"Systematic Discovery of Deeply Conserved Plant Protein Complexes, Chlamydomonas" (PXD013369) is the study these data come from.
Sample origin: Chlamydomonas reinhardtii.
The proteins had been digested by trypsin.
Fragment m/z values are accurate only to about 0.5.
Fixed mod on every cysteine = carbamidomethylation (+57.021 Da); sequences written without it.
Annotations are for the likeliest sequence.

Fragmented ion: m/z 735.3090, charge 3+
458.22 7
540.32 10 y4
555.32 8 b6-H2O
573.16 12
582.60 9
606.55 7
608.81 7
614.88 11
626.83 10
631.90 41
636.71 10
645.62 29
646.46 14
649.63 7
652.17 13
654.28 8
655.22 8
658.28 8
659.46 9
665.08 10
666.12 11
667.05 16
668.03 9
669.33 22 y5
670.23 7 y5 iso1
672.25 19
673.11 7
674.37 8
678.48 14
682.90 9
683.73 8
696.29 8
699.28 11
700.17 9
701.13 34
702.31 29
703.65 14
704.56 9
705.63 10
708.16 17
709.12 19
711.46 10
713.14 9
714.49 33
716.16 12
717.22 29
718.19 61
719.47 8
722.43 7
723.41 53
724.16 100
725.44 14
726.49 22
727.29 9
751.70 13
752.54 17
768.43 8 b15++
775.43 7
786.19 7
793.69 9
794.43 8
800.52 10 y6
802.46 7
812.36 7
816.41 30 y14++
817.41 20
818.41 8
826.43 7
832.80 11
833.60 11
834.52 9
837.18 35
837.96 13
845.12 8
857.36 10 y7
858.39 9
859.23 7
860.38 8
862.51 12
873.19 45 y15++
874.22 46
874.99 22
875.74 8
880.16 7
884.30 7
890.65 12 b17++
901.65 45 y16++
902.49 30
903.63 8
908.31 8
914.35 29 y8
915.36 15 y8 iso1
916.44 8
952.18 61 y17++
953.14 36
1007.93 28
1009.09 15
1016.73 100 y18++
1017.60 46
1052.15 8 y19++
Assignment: TAETGLEAEKMEGGMEDMM(ox)K, 0.55 or TAETGLEAEKMEGGMEDM(ox)MK, 0.45
These differ only in where the modification sits.